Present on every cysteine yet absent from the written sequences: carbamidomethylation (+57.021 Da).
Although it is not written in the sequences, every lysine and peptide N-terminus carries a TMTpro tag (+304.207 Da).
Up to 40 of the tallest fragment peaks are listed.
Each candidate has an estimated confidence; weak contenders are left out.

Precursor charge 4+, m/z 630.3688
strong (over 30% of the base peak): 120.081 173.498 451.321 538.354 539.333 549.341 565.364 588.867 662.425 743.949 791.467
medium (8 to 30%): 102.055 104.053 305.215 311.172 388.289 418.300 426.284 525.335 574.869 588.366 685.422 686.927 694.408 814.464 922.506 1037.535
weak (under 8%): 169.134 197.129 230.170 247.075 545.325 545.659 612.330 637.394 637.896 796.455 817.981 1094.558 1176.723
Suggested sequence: KNPEVPVNFAEFSK (prob. 0.99)
PTMs: only the fixed ones | Precursor mass error: +1.9 ppm | Bonds covered: 10 of 13 | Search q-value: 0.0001 | Neutral mass: 2517.446 Da
Fragment annotation:
451.321 y1
538.354 y2
685.422 y3
814.464 y4
426.284 b2 2+
539.333 b4 2+
1176.723 b5
588.867 b5 2+
637.394 b6 2+
686.927 b7 2+
743.949 b8 2+
796.455 y4-H2O
169.134 internal VP-CO
197.129 internal VP
311.172 internal PVN
102.055 imm(E)
120.081 imm(F)
305.215 whole tag
637.896 b6 2+ 13C
Likely co-fragmented peptide: LMIEMDGTENK [z=3] - b2 549.341, y2 565.364, b3 662.425, y3 694.408, b4 791.467, b5 922.506, b6 1037.535, b7 1094.558

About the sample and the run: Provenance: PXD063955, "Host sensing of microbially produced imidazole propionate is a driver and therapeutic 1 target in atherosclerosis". This one is from Mus musculus. Digestion protease: trypsin. Instrument and fragmentation method: Orbitrap Fusion, HCD.